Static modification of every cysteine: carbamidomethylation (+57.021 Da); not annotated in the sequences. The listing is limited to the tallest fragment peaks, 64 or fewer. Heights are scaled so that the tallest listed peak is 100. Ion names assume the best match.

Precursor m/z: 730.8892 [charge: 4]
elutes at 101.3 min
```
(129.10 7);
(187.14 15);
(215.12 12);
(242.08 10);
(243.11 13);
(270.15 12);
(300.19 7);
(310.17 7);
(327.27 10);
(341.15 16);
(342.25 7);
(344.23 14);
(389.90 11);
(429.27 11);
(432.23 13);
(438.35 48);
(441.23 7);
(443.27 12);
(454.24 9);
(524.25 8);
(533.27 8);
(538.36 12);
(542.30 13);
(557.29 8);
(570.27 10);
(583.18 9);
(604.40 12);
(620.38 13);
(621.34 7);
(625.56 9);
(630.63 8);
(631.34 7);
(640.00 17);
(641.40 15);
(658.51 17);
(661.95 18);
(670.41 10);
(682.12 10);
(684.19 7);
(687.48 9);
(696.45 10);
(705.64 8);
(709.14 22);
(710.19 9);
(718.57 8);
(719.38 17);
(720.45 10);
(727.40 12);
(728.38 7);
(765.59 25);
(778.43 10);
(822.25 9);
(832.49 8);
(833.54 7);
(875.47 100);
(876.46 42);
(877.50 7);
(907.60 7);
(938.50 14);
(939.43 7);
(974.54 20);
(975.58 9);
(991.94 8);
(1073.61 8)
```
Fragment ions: 570.27 y4, 641.40 y5 +A, 778.43 y6 +H, 389.90 y6^2+, 875.47 y7 +P, 438.35 y7^2+, 974.54 y8 +V, 1073.61 y9 +V, 658.51 y11^2+ +IE, 709.14 y12^2+ +T, 765.59 y13^2+ +I, 822.25 y14^2+ +I, 991.94 y18^2+, 661.95 y18^3+, 542.30 b6, 670.41 b7 +Q, 727.40 b8 +G, 441.23 b10^2+ +PG, 938.50 b11 +G, 604.40 b14^2+ +PGD, 640.00 b15^2+ +A, 696.45 b16^2+ +I, 524.25 b6-18, 687.48 b16-18^2+, 876.46 y7 isotope, 939.43 b11 isotope, 975.58 y8 isotope
Best hit: LGGKGEQGPGGPGDAIITIEVVPHAFFTR (prob. 99%)
Modifications: none
Formula: C132H206N36O39
Calculated mass: 2919.5243 Da
Precursor mass error: +1.2 ppm
Explained intensity: 58%
Cleavages seen: 16 of 28
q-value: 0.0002
Neutral mass: 2919.528 Da

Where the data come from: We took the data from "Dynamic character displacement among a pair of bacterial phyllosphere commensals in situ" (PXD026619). Species listed for the study: Rhizobium sp. Leaf68 and Sphingomonas sp. Leaf257. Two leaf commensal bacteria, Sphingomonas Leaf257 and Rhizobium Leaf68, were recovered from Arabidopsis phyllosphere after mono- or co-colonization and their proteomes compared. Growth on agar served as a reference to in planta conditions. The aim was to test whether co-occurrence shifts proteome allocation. The proteins underwent trypsin digestion. Spectra were recorded on Orbitrap Fusion using HCD fragmentation. Low-resolution MS/MS; allow 0.5 m/z on fragment masses.